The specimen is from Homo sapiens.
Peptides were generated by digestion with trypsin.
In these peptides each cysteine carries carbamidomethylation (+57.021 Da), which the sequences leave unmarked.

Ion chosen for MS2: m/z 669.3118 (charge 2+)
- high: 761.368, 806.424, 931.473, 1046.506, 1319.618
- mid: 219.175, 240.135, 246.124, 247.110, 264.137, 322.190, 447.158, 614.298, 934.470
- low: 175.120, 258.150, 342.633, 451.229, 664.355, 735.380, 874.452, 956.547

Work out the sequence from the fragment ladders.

The precursor m/z of 669.3118 at charge 2+ translates to a neutral mass of 1336.609 Da.

y fragments, read from the C-terminus, starting with one water and one proton (19.018):
y1 175.120: +156.102 = R
y2 322.190: +147.070 = F
y3 451.229: +129.039 = E
y4 614.298: +163.069 = Y
y5 761.368: +147.070 = F
y6 874.452: +113.084 = L/I
y7 931.473: +57.021 = G
y8 1046.506: +115.033 = D
The last y ion falls 291.11 short of MH+, which corresponds to a mass that would fit Q + Y

Combined: <gap 291.11>DGLFYEFR. These steps give only the mass of each gap. I and L are not distinguished.

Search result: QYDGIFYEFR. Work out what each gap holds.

291.11 Da is QY, whose residues add up to 291.122.
The peptide's calculated mass is 1336.609 Da.

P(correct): 0.99
Ion assignments: y8 (1046.506), y5 (761.368), y7 (931.473), y4 (614.298), a2 (264.137), b4-NH3 (447.158), y2 (322.190), y1 (175.120), y6 (874.452), y3 (451.229)